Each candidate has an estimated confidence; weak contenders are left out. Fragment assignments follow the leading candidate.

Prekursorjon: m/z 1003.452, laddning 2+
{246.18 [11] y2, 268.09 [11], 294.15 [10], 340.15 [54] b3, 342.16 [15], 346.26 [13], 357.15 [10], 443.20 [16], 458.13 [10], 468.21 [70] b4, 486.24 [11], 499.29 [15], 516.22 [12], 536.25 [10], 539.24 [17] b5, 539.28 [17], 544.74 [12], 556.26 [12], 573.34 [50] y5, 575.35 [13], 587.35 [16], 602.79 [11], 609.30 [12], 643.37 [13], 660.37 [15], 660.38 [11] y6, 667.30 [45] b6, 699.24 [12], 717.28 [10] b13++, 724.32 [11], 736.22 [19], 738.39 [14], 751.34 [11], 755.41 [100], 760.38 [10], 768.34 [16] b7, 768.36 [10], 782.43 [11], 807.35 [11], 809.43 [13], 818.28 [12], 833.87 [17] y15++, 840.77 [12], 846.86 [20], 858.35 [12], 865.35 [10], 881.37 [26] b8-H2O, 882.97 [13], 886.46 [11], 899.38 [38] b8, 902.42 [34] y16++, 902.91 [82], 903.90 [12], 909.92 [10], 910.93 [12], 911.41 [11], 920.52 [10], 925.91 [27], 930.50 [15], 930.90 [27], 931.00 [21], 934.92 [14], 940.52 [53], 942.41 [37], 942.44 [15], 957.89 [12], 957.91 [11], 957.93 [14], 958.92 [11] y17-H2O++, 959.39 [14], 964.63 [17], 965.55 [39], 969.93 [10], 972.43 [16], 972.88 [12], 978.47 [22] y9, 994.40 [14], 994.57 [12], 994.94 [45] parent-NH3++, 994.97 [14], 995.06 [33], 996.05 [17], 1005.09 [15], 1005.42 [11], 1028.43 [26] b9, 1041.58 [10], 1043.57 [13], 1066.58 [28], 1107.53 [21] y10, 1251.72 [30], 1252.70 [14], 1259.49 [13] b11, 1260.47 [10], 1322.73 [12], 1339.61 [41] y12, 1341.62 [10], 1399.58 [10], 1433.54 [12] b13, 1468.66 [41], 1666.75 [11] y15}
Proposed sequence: AMHQAQTMEGC[Propionamide]SSPMVVK 99%
Modifications: propionamide on C11
Molecular formula: C81H136N24O27S4
Calculated monoisotopic mass: 2004.8890 Da
Share of listed intensity explained: 31%
Bond coverage: 12 of 17
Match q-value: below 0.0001
Source protein: CUGBP Elav-like family member 1 (CELF1, Q92879)
Precursor neutral mass: 2004.889 Da
Order taken from the database: A1-M2, G10-C11, P14-V16, V17-K18

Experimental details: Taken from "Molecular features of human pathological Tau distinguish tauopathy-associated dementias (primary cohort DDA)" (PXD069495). Source species: Homo sapiens. The sample: material: cerebral cortex; clinical group: chronic traumatic encephalopathy; extract: sarkosyl-insoluble fraction. The peptides come from proteins digested with trypsin. Acquisition instrument: timsTOF Pro.